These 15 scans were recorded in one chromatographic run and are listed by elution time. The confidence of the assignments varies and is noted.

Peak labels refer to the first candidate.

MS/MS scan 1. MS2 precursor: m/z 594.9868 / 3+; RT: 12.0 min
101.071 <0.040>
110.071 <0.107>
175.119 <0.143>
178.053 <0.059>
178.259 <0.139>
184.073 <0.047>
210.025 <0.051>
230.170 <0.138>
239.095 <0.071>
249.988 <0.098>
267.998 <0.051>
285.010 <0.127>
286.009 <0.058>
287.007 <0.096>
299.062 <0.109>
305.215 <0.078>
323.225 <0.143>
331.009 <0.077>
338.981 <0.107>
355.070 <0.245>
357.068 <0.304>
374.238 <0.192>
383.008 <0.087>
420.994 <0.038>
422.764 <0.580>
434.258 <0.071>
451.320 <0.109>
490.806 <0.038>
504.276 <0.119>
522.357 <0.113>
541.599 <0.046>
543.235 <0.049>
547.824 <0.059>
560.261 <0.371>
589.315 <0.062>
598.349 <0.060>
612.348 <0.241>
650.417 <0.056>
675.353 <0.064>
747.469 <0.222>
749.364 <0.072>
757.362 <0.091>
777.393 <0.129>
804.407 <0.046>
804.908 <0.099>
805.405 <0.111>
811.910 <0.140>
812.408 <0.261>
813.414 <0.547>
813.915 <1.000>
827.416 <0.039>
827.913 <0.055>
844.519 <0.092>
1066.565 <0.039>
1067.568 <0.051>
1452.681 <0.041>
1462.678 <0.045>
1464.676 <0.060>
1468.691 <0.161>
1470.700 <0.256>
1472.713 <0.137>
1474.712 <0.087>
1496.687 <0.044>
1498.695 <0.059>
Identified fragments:
m/z 175.119: y1
m/z 305.215: cleaved tag
m/z 434.258: b1
m/z 490.806: b3^2+
m/z 543.235: y5-17
m/z 547.824: b4^2+
m/z 560.261: y5
m/z 589.315: precursor-17^3+
m/z 612.348: b5^2+
m/z 675.353: y9^2+
First choice: [TMTpro]-ENK[TMTpro]NEPC[Carbamidomethyl]GAR - very likely, 90%

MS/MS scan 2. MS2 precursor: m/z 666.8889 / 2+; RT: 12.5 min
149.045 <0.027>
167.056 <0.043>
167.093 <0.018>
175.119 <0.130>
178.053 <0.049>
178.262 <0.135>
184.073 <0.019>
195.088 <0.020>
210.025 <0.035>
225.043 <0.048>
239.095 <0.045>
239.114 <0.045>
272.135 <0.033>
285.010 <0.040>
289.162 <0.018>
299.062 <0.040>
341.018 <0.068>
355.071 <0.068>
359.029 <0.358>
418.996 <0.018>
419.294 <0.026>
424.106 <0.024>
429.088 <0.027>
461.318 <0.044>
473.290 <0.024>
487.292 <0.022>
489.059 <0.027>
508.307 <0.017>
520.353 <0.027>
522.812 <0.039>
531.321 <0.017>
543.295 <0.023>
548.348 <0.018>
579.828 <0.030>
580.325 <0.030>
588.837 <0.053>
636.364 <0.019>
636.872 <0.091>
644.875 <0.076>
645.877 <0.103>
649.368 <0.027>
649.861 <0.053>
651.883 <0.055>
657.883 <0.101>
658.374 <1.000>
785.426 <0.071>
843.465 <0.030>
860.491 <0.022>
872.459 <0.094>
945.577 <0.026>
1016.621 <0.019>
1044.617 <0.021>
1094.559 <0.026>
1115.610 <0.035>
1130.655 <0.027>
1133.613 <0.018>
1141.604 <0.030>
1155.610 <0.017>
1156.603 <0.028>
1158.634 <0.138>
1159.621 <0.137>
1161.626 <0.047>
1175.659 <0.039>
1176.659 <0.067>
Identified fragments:
m/z 175.119: y1
m/z 272.135: y2-17
m/z 289.162: y2
m/z 461.318: b1
m/z 487.292: b6^2+
m/z 520.353: a2
m/z 522.812: b7^2+
m/z 531.321: b2-17
m/z 548.348: b2
m/z 579.828: b8^2+
m/z 580.325: b8^2+ 13C
m/z 657.883: precursor-18^2+
m/z 658.374: precursor-17^2+
m/z 785.426: y7
m/z 843.465: b5-17
m/z 860.491: b5
m/z 872.459: y8
m/z 1016.621: a7
m/z 1044.617: b7
First choice: [TMTpro]-RSPTNLANR - near certain, 99%

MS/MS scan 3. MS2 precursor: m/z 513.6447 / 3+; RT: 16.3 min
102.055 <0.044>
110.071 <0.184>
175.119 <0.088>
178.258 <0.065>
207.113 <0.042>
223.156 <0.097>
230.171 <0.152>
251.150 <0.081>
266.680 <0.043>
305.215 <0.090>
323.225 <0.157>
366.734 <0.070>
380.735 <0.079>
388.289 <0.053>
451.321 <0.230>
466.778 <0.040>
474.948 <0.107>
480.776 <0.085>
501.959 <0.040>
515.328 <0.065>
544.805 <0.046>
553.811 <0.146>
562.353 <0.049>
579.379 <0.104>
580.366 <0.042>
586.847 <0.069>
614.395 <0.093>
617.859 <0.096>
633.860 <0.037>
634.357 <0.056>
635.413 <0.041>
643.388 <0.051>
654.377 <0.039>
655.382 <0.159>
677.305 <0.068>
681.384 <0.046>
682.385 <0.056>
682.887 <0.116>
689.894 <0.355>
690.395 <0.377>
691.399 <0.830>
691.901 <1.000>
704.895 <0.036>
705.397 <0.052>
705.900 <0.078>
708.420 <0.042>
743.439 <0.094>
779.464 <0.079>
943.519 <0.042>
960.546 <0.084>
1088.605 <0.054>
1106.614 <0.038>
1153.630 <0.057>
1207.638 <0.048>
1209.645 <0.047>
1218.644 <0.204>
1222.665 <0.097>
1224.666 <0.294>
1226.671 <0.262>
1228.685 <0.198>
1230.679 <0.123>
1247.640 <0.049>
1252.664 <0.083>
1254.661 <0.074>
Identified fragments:
m/z 102.055: imm E
m/z 266.680: b2^2+
m/z 305.215: cleaved tag
m/z 380.735: b4^2+
m/z 451.321: y1
m/z 480.776: b6^2+
m/z 515.328: b2-17
m/z 544.805: b7^2+
m/z 562.353: y2-17
m/z 579.379: y2
m/z 614.395: b3-17
m/z 691.399: y3-17
m/z 708.420: y3
m/z 743.439: b4-17
m/z 779.464: y4
m/z 943.519: b6-17
m/z 960.546: b6
m/z 1088.605: b7
First choice: [TMTpro]-ARVEAEQK[TMTpro] - near certain, 99%

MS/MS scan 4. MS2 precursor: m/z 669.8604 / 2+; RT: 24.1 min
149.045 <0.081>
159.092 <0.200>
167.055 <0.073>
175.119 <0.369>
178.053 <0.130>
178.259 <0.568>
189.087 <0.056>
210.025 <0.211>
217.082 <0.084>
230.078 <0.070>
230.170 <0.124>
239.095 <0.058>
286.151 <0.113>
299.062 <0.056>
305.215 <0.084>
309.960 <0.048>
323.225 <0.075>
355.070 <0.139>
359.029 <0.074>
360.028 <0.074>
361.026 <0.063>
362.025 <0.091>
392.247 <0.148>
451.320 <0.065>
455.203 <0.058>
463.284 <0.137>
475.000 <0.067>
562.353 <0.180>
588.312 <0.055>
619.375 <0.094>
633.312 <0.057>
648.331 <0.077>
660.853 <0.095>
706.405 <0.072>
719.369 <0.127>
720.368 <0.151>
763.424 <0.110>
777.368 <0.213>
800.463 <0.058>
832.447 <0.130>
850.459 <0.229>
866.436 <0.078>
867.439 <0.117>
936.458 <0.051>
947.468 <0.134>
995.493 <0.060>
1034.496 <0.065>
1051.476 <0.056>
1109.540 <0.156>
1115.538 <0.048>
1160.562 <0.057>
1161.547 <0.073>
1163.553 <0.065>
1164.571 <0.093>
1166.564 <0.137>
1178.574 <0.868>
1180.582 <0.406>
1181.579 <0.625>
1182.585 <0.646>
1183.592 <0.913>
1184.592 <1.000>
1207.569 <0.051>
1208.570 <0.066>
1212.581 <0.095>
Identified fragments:
m/z 159.092: imm W
m/z 175.119: y1
m/z 286.151: y2-17
m/z 305.215: cleaved tag
m/z 392.247: b1
m/z 463.284: b2
m/z 562.353: b3
m/z 619.375: b4
m/z 633.312: y5
m/z 660.853: precursor-18^2+
m/z 706.405: b5
m/z 763.424: b6
m/z 777.368: y7
m/z 832.447: b7-18
m/z 850.459: b7
m/z 947.468: y9
First choice: [TMTpro]-SAVGSGSWQR - near certain, 99%

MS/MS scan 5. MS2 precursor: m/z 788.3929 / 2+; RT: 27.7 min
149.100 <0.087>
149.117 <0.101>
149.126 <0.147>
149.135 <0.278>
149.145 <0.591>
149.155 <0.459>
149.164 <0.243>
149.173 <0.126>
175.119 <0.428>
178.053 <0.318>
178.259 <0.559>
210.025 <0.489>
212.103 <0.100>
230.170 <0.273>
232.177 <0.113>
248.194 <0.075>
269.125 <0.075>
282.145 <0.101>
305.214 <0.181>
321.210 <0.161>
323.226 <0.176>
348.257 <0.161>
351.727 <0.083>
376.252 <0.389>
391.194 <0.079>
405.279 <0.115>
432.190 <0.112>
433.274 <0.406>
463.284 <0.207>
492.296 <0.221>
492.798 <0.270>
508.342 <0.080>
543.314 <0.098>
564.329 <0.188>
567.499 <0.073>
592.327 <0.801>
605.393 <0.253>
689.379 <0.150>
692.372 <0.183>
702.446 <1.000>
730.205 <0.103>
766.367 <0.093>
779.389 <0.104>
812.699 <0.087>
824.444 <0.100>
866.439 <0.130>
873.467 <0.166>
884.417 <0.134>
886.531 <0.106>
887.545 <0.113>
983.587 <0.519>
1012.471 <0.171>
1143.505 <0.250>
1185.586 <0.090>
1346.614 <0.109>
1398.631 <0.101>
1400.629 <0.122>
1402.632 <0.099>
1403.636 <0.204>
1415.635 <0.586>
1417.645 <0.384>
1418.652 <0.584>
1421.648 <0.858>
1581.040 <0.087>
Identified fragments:
m/z 175.119: y1
m/z 282.145: y5^2+
m/z 305.214: cleaved tag
m/z 391.194: y3
m/z 405.279: a1
m/z 433.274: b1
m/z 692.372: b3
m/z 866.439: b5
m/z 884.417: y8
m/z 1012.471: y9
m/z 1143.505: y10
m/z 1185.586: b8
First choice: [TMTpro]-QMQSSFTASER - very likely, 90%
Likely interfering peptide: [TMTpro]-ASEPPSPPGK[TMTpro], charge 2, m/z 787.96; its peaks: b2 463.284, y2 508.342, b3 592.327, y3 605.393, b4 689.379, y4 702.446, b6 873.467, y6 886.531, y7 983.587

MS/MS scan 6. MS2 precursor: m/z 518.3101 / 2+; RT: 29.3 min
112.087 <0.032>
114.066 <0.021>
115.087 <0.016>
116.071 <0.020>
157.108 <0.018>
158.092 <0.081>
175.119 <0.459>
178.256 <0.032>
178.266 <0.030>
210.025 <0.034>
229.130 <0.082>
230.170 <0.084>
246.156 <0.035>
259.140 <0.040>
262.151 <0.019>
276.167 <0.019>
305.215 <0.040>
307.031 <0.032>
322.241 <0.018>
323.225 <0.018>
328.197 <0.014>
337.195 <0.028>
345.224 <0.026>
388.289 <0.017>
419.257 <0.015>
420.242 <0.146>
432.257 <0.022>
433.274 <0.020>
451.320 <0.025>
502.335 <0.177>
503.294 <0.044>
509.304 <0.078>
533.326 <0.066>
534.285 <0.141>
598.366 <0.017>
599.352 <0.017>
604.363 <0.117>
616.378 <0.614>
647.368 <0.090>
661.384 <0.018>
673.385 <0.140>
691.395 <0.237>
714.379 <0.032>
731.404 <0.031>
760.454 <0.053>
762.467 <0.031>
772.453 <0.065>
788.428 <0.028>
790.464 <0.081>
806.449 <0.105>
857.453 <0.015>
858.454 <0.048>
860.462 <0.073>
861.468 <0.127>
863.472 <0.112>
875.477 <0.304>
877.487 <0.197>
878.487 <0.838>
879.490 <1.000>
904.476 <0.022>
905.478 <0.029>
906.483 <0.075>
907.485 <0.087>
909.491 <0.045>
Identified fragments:
m/z 112.087: imm R-17
m/z 157.108: y1-18
m/z 158.092: y1-17
m/z 175.119: y1
m/z 229.130: y2-17
m/z 246.156: y2
m/z 305.215: cleaved tag
m/z 328.197: y3-17
m/z 345.224: y3
m/z 420.242: b1
m/z 432.257: y4
m/z 503.294: y5
m/z 509.304: precursor-18^2+
m/z 533.326: b2
m/z 598.366: y6-18
m/z 599.352: y6-17
m/z 604.363: b3
m/z 616.378: y6
m/z 673.385: b4-18
m/z 691.395: b4
m/z 762.467: a5
m/z 772.453: b5-18
m/z 790.464: b5
First choice: [TMTpro]-DLASVAR - toss-up, 60%; alternatively [TMTpro]-DIASVAR - toss-up, 40%

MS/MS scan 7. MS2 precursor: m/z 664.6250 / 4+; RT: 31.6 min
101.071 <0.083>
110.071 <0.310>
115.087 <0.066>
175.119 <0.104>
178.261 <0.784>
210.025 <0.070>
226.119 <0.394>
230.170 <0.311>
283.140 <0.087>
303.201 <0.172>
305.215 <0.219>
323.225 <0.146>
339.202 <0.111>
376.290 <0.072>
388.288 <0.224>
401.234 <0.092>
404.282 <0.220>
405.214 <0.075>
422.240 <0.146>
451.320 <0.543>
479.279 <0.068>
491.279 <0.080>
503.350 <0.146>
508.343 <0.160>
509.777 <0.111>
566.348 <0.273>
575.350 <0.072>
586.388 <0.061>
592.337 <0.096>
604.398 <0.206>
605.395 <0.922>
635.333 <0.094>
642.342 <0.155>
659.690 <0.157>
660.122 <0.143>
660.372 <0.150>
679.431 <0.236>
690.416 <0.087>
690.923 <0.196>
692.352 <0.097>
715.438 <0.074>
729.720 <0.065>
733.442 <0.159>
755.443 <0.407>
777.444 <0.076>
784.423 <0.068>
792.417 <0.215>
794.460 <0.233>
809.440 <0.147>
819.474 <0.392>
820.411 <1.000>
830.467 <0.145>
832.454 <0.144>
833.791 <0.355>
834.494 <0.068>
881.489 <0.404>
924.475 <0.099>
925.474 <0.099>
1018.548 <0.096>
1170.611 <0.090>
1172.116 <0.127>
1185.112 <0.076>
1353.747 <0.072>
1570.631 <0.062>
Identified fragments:
m/z 101.071: imm Q
m/z 110.071: imm H
m/z 305.215: cleaved tag
m/z 376.290: a1
m/z 404.282: b1
m/z 451.320: y1
m/z 503.350: b2
m/z 509.777: y6^2+
m/z 566.348: y2
m/z 586.388: b3-18
m/z 592.337: b10^3+
m/z 604.398: b3
m/z 659.690: b12^3+
m/z 660.122: precursor-18^4+
m/z 660.372: precursor-17^4+
m/z 679.431: y3
m/z 690.416: internal QK[TMTpro]E
m/z 690.923: b7^2+
m/z 715.438: b4-18
m/z 733.442: b4
m/z 755.443: b8^2+
m/z 777.444: internal ESQK[TMTpro]
m/z 794.460: y4
m/z 819.474: b9^2+
m/z 881.489: y5
m/z 1018.548: y6
First choice: [TMTpro]-VVTESQK[TMTpro]EQHSDLDK[TMTpro] - near certain, 99%

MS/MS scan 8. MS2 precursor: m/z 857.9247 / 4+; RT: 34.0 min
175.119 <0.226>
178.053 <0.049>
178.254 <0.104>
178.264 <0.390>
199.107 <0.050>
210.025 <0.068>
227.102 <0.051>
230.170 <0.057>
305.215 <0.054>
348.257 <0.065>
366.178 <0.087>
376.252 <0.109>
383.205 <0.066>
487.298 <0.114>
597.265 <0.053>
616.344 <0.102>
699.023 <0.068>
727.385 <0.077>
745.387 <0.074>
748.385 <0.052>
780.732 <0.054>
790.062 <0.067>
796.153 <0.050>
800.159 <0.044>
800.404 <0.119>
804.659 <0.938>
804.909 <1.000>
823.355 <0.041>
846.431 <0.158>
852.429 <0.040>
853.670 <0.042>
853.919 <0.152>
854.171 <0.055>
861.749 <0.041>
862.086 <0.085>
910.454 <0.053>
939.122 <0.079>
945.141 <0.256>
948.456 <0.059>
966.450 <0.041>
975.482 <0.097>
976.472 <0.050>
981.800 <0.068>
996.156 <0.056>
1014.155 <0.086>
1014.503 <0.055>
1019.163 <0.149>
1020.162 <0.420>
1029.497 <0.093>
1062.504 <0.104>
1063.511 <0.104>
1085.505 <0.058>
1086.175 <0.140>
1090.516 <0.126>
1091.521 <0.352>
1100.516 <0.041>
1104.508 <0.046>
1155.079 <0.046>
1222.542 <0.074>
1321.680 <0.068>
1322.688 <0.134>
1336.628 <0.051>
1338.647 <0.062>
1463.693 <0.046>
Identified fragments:
m/z 175.119: y1
m/z 305.215: cleaved tag
m/z 487.298: y4
m/z 597.265: b5
m/z 616.344: y5
m/z 727.385: y6-18
m/z 745.387: y6
m/z 823.355: b7
m/z 846.431: y7
m/z 853.670: precursor-17^4+
m/z 853.919: precursor-17^4+ 13C
m/z 854.171: precursor-17^4+ 13C2
m/z 861.749: b20^3+
m/z 862.086: b20^3+ 13C
m/z 910.454: b14-17^2+
m/z 975.482: y8
m/z 1062.504: y9
m/z 1063.511: y9 13C
m/z 1085.505: b26^3+
m/z 1104.508: b10-17
m/z 1222.542: y10
m/z 1463.693: y12
First choice: [Acetyl]-GDPERPEAARPEK[TMTpro]GEQLC[Carbamidomethyl]SETEENVVR - very likely, 90%

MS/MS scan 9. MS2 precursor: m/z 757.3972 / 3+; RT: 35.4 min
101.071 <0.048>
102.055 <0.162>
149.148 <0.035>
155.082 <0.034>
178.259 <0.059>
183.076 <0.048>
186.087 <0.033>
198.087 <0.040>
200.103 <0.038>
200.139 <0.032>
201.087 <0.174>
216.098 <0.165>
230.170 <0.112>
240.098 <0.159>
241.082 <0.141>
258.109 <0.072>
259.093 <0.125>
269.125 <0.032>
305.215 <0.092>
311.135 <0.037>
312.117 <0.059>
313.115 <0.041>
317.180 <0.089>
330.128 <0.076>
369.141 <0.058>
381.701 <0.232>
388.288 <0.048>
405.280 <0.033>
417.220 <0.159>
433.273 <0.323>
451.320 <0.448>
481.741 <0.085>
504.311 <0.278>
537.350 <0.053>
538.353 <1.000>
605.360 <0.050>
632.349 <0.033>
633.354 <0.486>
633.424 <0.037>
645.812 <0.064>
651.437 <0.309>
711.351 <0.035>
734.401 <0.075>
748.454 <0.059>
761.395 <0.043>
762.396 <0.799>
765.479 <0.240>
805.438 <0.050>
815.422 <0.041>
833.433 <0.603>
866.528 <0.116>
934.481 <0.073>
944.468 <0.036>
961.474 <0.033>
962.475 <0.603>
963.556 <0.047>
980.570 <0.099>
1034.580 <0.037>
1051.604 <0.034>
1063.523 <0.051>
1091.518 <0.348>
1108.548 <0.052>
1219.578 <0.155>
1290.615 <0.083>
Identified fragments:
m/z 101.071: imm Q
m/z 102.055: imm E
m/z 183.076: internal AE-18
m/z 186.087: internal AN
m/z 198.087: internal NT-18
m/z 200.103: internal QA
m/z 201.087: internal AE
m/z 216.098: internal NT
m/z 240.098: internal EQ-18
m/z 241.082: internal EE-18
m/z 258.109: internal EQ
m/z 259.093: internal EE
m/z 305.215: cleaved tag
m/z 312.117: internal AEE-18
m/z 330.128: internal AEE
m/z 405.280: a1
m/z 433.273: b1
m/z 451.320: y1
m/z 504.311: b2
m/z 538.353: y2
m/z 605.360: a3
m/z 633.354: b3
m/z 633.424: y3-18
m/z 651.437: y3
m/z 734.401: a4
m/z 748.454: y4-17
m/z 762.396: b4
m/z 765.479: y4
m/z 805.438: a5
m/z 815.422: b5-18
m/z 833.433: b5
m/z 866.528: y5
m/z 934.481: a6
m/z 944.468: b6-18
m/z 962.475: b6
m/z 980.570: y6
m/z 1034.580: y7-17
m/z 1051.604: y7
m/z 1063.523: a7
m/z 1091.518: b7
m/z 1219.578: b8
m/z 1290.615: b9
First choice: [TMTpro]-QAEEAEEQANTNLSK[TMTpro] - near certain, 99%

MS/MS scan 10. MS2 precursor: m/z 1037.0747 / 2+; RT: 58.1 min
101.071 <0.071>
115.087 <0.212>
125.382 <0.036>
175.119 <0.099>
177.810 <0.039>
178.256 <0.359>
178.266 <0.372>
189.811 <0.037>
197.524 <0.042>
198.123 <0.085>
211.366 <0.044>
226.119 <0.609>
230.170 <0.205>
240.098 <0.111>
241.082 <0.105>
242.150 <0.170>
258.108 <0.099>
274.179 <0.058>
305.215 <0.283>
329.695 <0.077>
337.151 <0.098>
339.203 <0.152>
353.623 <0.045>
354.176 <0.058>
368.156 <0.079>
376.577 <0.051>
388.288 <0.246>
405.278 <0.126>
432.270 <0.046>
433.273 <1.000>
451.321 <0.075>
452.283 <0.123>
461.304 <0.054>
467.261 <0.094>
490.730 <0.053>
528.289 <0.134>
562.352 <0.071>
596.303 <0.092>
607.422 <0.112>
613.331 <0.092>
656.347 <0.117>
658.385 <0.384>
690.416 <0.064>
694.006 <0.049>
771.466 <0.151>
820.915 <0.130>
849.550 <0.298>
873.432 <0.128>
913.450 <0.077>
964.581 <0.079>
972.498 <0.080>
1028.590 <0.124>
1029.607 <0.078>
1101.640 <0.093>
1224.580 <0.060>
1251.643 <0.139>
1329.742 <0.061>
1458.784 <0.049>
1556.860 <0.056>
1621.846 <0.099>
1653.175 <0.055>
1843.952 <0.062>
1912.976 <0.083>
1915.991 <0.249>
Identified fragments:
m/z 305.215: cleaved tag
m/z 451.321: y1
m/z 452.283: b1
m/z 607.422: y2
m/z 849.550: y4
m/z 873.432: b4
m/z 964.581: y5
m/z 972.498: b5
m/z 1101.640: y6
m/z 1224.580: b7
m/z 1329.742: y8
m/z 1458.784: y9
m/z 1621.846: y10
First choice: [TMTpro]-FYEEVHDLERK[TMTpro] - very likely, 90%

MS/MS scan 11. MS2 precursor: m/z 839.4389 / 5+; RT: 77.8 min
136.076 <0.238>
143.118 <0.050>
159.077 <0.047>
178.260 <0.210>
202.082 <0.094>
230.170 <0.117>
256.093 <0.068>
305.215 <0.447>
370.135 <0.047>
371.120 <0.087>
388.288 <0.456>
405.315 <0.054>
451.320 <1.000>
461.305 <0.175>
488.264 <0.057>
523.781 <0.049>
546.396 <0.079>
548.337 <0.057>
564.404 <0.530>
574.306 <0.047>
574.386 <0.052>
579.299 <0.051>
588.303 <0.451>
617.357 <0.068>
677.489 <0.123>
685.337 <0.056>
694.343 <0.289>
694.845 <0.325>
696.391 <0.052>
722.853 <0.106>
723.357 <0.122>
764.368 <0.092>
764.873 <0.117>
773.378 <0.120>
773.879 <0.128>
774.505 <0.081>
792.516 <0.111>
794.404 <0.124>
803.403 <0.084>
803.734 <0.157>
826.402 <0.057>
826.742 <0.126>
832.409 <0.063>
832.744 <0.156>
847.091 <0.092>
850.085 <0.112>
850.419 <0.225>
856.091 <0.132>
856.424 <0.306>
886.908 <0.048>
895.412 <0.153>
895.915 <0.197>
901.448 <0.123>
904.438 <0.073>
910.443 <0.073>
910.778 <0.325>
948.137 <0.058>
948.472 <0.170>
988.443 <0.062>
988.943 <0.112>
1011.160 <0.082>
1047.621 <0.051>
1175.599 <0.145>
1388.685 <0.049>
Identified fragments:
m/z 136.076: imm Y
m/z 305.215: cleaved tag
m/z 451.320: y1
m/z 488.264: b5^2+
m/z 523.781: b6^2+
m/z 546.396: y2-18
m/z 564.404: y2
m/z 579.299: b7-18^2+
m/z 588.303: b7^2+
m/z 685.337: b9-18^2+
m/z 694.343: b9^2+
m/z 694.845: b9^2+ 13C
m/z 722.853: b10^2+
m/z 723.357: b10^2+ 13C
m/z 764.368: b11-18^2+
m/z 764.873: b11-18^2+ 13C
m/z 773.378: b11^2+
m/z 773.879: b11^2+ 13C
m/z 1175.599: b7
First choice: [TMTpro]-QREEQAEPDGTEVADK[TMTpro]AGYLMGLNSAEMLK[TMTpro] - very likely, 90%

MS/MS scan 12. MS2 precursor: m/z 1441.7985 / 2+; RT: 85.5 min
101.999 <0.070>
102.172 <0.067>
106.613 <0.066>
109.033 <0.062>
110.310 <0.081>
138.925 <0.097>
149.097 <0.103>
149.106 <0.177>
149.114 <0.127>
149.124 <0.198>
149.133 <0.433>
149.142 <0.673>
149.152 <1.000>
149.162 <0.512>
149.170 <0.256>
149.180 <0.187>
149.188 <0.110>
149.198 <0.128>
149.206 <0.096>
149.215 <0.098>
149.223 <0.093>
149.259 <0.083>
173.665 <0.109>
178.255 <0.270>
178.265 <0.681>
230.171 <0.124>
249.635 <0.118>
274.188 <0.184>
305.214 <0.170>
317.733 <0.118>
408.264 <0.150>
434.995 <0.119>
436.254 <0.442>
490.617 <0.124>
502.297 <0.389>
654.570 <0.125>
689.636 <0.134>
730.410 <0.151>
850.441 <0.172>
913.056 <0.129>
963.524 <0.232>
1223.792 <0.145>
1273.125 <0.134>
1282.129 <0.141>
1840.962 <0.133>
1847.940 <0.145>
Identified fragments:
m/z 274.188: y2
m/z 305.214: cleaved tag
m/z 408.264: a1
m/z 436.254: b1
m/z 502.297: y4
m/z 730.410: y6
m/z 850.441: b5
m/z 963.524: b6
First choice: [TMTpro]-MVNSNLASVEELK[TMTpro]EIDVEVR - very likely, 90%

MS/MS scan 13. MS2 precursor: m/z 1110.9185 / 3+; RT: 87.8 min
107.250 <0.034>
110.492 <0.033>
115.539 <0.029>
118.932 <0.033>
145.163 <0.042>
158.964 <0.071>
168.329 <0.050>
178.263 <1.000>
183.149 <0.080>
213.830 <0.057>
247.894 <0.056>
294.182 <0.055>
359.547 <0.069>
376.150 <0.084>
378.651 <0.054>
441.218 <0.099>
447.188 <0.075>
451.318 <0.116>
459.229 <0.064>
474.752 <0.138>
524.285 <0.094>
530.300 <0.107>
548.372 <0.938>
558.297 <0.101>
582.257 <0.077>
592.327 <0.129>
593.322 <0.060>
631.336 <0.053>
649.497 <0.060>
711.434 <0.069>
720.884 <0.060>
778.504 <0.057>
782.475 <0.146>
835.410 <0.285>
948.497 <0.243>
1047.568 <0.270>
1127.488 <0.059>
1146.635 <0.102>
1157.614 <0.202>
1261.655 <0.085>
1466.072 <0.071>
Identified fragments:
m/z 376.150: internal PYD
m/z 447.188: internal PYDA
m/z 451.318: y1
m/z 459.229: internal PLTM[Oxidation]
m/z 548.372: y2
m/z 558.297: internal PLTM[Oxidation]V
m/z 592.327: b3
m/z 711.434: y3
m/z 782.475: y4
m/z 835.410: b5
m/z 948.497: b6
m/z 1047.568: b7
m/z 1146.635: b8
m/z 1157.614: y7
m/z 1261.655: b9
First choice: [TMTpro]-TADQDLVVDAGQPLTM[Oxidation]VVPYDAYPK[TMTpro] - very likely, 90%

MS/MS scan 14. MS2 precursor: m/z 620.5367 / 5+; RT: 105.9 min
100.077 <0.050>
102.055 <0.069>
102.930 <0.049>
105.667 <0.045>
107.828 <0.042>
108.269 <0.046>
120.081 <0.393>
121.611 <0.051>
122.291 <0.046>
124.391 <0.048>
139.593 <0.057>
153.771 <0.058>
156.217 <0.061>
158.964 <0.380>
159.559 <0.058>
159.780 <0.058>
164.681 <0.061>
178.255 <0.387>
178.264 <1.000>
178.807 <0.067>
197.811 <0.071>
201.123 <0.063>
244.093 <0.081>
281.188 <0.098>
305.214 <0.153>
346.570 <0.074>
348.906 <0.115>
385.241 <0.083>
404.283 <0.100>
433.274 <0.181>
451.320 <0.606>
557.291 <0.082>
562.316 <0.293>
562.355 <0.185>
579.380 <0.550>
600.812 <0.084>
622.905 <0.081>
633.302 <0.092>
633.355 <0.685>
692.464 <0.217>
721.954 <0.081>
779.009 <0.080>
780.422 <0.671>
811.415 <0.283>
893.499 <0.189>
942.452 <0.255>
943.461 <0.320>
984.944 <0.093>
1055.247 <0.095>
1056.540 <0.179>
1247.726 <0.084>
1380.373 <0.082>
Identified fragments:
m/z 102.055: imm E
m/z 120.081: imm F
m/z 244.093: internal EN
m/z 305.214: cleaved tag
m/z 433.274: b1
m/z 451.320: y1
m/z 562.316: b2
m/z 562.355: y2-17
m/z 579.380: y2
m/z 633.355: b3
m/z 692.464: y3
m/z 780.422: b4
m/z 893.499: b5
First choice: [TMTpro]-QEAFLENEDLGNSVGSVEALLQK[TMTpro] - very likely, 90%

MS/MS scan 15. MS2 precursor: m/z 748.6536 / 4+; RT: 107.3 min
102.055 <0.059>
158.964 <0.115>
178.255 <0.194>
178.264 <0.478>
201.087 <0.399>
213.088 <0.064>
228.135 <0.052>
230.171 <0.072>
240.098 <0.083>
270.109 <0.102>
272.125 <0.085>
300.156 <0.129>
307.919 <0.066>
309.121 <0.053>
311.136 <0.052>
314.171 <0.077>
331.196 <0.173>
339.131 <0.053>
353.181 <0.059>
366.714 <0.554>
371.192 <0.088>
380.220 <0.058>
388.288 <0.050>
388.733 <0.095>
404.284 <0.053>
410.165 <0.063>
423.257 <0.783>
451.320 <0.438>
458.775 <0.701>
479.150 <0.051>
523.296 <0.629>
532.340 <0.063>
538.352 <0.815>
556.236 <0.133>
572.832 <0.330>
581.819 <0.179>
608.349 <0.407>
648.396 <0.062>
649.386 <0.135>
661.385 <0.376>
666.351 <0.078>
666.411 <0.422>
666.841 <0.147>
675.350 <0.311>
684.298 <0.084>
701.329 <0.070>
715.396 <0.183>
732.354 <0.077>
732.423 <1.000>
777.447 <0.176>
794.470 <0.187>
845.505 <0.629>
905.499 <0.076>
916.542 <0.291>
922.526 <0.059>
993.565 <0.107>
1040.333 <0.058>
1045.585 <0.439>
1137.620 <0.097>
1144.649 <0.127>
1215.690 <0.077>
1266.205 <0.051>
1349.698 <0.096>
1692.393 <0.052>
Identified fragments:
m/z 102.055: imm E
m/z 201.087: internal EA
m/z 213.088: internal PD
m/z 228.135: internal LN
m/z 270.109: internal PDG
m/z 272.125: internal AAE
m/z 300.156: internal AEV
m/z 314.171: internal EAI
m/z 371.192: internal AEVA
m/z 388.733: y4-18^2+
m/z 404.284: b1
m/z 451.320: y1
m/z 532.340: b2
m/z 538.352: y2
m/z 556.236: internal PDGSAQ
m/z 648.396: y3-18
m/z 649.386: y3-17
m/z 661.385: b3
m/z 666.351: y10-18^2+
m/z 666.411: y3
m/z 666.841: y10-17^2+
m/z 675.350: y10^2+
m/z 715.396: b4-17
m/z 732.423: b4
m/z 777.447: y4-17
m/z 794.470: y4
m/z 845.505: b5
m/z 905.499: y5-17
m/z 916.542: b6
m/z 922.526: y5
m/z 993.565: y6
m/z 1045.585: b7
m/z 1137.620: y8
m/z 1144.649: b8
m/z 1215.690: b9
m/z 1349.698: y10
First choice: [TMTpro]-VQEAIAEVAAELNPDGSAQQQSK[TMTpro] - near certain, 99%

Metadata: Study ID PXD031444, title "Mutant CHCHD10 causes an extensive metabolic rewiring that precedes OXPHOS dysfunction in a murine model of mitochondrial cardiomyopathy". The material is from Mus musculus. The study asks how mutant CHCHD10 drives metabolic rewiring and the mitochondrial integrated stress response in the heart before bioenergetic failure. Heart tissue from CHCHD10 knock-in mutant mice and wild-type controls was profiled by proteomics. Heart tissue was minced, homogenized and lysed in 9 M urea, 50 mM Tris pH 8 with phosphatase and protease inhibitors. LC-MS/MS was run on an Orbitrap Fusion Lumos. Recorded for this sample: material: heart. Digest: trypsin. Instrument used: Orbitrap Fusion Lumos. Fragmentation used: HCD.